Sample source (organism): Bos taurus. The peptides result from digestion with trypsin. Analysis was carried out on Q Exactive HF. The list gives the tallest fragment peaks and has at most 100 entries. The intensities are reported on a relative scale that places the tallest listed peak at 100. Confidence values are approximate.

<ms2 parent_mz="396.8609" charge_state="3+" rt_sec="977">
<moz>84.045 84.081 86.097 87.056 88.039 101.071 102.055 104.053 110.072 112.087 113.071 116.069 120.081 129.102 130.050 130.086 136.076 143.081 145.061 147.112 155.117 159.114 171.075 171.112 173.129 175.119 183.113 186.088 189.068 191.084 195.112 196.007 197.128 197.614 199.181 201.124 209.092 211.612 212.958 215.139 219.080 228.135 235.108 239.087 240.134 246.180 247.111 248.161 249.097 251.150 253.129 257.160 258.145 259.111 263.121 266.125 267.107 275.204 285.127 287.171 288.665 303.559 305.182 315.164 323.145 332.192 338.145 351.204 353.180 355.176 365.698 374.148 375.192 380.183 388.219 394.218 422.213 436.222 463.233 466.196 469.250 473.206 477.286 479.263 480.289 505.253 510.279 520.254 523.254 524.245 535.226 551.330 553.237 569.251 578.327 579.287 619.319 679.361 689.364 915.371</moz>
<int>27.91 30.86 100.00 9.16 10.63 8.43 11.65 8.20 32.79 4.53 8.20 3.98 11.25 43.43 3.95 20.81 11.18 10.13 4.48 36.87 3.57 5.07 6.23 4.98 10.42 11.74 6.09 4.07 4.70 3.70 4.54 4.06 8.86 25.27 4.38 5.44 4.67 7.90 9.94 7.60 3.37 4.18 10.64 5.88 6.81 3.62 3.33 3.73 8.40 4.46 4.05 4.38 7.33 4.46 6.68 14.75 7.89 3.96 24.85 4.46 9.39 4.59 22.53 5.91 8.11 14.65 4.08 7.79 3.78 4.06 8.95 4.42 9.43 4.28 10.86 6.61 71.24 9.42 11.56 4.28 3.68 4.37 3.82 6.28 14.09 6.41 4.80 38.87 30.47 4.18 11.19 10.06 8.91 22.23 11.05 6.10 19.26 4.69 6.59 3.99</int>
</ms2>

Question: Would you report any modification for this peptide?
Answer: No, none to report.

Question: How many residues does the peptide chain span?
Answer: 11 residues in total.

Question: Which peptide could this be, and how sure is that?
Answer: EHAQSLSMGTK [secure]

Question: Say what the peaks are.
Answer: 84.045 -> Imm-E-H2O, 84.081 -> Imm-K-NH3, 86.097 -> Imm-L/I, 101.071 -> Imm-Q, 102.055 -> a1, 104.053 -> Imm-M, 110.072 -> Imm-H, 116.069 -> y2-NH3 2+, 129.102 -> y1-H2O, 130.086 -> y1-NH3, 147.112 -> y1, 248.161 -> y2, 249.097 -> b2-H2O, 253.129 -> y5-H2O 2+, 267.107 -> b2, 287.171 -> y3-H2O, 305.182 -> y3, 338.145 -> b3, 353.180 -> y7-H2O 2+, 436.222 -> y4, 523.254 -> y5, 535.226 -> b5-H2O, 553.237 -> b5, 619.319 -> y6-NH3
Probable co-eluting peptide: NTVQGFK (2+, m/z 397.21): 315.164 -> b3, 351.204 -> y3, 479.263 -> y4, 578.327 -> y5